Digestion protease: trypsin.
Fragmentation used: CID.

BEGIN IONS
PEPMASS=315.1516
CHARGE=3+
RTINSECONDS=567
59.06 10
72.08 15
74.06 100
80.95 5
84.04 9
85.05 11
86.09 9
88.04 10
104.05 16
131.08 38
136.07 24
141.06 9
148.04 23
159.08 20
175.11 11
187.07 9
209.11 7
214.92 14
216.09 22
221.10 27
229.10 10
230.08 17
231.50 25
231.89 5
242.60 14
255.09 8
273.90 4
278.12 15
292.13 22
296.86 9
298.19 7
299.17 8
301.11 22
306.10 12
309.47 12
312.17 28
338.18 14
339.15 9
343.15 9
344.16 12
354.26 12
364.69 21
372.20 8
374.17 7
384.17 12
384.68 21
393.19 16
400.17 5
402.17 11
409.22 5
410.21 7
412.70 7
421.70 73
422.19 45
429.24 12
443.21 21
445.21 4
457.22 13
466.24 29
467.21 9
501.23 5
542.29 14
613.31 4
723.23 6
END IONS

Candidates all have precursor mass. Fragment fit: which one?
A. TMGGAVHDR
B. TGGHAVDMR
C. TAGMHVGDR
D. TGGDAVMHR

D
Matched b and y ions: 1 for A, 3 for B, 1 for C and 8 for D.

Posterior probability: 95%
Peaks accounted for:
72.08	imm. V
74.06	a1+
104.05	imm. M
141.06	b2-H2O+
159.08	b2+
312.17	y2+
374.17	a5+
384.68	y7-NH3++
393.19	y7++
402.17	b5+
412.70	y8-H2O++
421.70	y8++
443.21	y3+
501.23	b6+
542.29	y4+